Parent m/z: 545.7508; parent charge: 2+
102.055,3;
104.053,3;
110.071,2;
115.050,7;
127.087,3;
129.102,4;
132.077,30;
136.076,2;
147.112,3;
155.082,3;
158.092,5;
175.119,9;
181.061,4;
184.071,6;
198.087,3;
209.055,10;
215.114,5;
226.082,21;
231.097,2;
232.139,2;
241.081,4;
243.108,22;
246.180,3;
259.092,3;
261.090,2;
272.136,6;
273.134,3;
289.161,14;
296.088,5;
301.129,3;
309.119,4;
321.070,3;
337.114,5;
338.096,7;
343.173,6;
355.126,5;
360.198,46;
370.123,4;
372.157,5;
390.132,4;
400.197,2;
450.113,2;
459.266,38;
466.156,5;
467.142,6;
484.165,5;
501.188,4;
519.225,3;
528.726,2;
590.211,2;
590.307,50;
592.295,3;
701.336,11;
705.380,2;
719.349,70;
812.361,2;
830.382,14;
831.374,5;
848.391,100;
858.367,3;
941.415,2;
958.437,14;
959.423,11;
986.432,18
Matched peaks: y1 +R 175.12, y2 +G 232.14, y3 +G 289.16, y4 +A 360.20, y5 +V 459.27, y6 +M 590.31, y7 +E 719.35, y8 +E 848.39, b2 +NQ 243.11, b4 +EE 501.19, y1-NH3 158.09, y3-NH3 272.14, y4-NH3 343.17, y7-H2O 701.34, y8-H2O 830.38, y9-H2O 958.44, y9-NH3 959.42, b2-NH3 226.08, b3-NH3 355.13, b4-NH3 484.17, a2 215.11, internal-GG 115.05, internal-EE-CO 231.10, internal-EE-H2O 241.08, internal-EE 259.09, internal-EM 261.09, internal-EEM 390.13, imm. E 102.06, imm. M 104.05
Top hit: NQEEMVAGGR (firm)
Mods: none | Precursor mass error: -0.2 ppm | Explained intensity: 74% | Backbone bonds with an ion: 8 of 9 | Protein match: Obscurin (Obscn, A2AAJ9) | Residues: 454-463 | Species: Mus musculus | Precursor neutral mass: 1089.487 Da

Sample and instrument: Taxon: Mus musculus. Sample details: material: heart. The protein sample was treated with trypsin for digestion. The mass spectrometer used for acquisition was Q Exactive.